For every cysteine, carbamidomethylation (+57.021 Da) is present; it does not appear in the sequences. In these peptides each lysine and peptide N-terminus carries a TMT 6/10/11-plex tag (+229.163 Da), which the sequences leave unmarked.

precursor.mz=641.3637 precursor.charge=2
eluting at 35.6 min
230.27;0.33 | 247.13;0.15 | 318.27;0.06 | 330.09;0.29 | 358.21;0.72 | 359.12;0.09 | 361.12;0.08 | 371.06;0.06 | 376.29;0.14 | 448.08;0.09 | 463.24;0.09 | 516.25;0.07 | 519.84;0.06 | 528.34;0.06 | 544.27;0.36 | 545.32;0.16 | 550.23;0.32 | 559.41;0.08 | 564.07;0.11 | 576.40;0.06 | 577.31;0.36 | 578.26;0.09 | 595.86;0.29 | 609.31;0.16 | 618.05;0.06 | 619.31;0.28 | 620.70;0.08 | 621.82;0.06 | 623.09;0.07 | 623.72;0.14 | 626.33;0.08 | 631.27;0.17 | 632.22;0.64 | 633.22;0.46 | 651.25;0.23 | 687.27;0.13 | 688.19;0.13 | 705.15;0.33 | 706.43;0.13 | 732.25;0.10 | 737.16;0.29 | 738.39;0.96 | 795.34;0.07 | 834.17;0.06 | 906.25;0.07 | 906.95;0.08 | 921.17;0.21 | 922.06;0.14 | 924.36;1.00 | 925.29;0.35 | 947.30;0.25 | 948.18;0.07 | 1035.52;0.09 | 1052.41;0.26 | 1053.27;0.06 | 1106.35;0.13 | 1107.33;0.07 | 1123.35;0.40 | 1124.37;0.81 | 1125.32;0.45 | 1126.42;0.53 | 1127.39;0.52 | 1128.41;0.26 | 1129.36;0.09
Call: QWSTSSK (99%)
Modifications: only the fixed ones; Calculated monoisotopic mass: 1280.7130 Da; Precursor mass error: -0.2 ppm; Order not fixed by the main ion series: none
Ions assigned:
a1	330.09
b1	358.21
b1 isotope	359.12
y1	376.29
y2	463.24
a2	516.25
b2	544.27
b2 isotope	545.32
y3	550.23
b3	631.27
p-H2O^2+	632.22
y4	651.25
b4	732.25
y5	738.39
b6	906.25
y6	924.36
y6 isotope	925.29

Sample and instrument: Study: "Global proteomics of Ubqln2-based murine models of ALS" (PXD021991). Species listed for the study: Homo sapiens and Mus musculus. Experimental condition: material: hippocampus; tmt channels: Ubqln2 knockout and wild type littermates mixed; method: TMT10-plex SPS-MS3, Orbitrap Fusion; fraction: 12. Protease: trypsin. Fragmentation: CID. Fragment masses are of low resolution, good to about 0.5 m/z.